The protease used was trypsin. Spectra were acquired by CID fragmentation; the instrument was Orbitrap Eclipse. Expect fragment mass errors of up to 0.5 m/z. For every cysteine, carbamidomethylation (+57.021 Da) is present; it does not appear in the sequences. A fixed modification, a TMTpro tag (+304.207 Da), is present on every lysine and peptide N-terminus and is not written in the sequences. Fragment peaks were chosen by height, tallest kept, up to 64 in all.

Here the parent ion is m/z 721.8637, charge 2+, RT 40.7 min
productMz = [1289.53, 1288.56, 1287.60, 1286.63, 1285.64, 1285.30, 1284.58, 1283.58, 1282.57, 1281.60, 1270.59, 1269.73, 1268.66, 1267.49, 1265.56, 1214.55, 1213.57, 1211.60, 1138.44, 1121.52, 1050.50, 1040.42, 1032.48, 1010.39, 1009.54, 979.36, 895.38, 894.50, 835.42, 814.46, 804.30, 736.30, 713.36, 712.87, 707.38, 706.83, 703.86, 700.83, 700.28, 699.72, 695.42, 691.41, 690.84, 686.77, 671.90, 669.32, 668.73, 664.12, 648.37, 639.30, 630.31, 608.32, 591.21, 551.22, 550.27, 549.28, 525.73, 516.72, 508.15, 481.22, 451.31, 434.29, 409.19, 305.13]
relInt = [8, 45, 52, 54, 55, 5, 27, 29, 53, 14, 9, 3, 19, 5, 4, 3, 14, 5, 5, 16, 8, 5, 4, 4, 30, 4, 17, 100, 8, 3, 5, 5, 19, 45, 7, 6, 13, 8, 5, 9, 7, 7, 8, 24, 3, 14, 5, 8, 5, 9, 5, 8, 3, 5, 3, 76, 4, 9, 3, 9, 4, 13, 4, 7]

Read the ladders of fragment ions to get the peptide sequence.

The neutral mass is 1441.713 Da for the 2+ precursor at m/z 721.8637.

y series, C-terminal residue first, counted from water plus a proton (19.018):
y? 608.32: +589.30 = a stretch that the mass alone does not identify
y? 894.50: +286.18 = a stretch that the mass alone does not identify
y? 1009.54: +115.04 = D
Taking the last y ion from MH+ leaves 433.18 = E with the terminal +304.21

b ions read from the N-terminal end; the starting point is a proton (1.007):
b1 434.29: +433.28 = E with the terminal +304.21
b2 549.28: +114.99 = D
b4 707.38: +158.10 = a gap, perhaps A + S, or G + T
b5 835.42: +128.04 = Q
b7 979.36: +143.94 = a gap, perhaps G + S
b8 1050.50: +71.14 = A
b9 1121.52: +71.02 = A
b10 1268.66: +147.14 = F
Last b -> MH+ - H2O (whole peptide): 156.05 = R

Partial sequence: ED[158.10]Q[143.94]AAFR.

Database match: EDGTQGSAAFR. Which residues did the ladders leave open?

158.10: GT, 158.069 by calculation
143.94: GS, 144.053 by calculation
Its calculated mass is 1441.712 Da, and the precursor gives 1441.713.

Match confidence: 99%
Matched peaks:
* 894.50 = y9+
* 549.28 = b2+
* 712.87 = precursor-H2O++
* 1009.54 = y10+
* 1268.66 = b10+
* 895.38 = y9+ isotope
* 1121.52 = b9+
* 434.29 = b1+
* 608.32 = y6+
* 1050.50 = b8+
* 835.42 = b5+
* 707.38 = b4+
* 979.36 = b7+
* 1032.48 = b8-H2O+
* 1010.39 = y10+ isotope
* 1269.73 = b10+ isotope
* 550.27 = b2+ isotope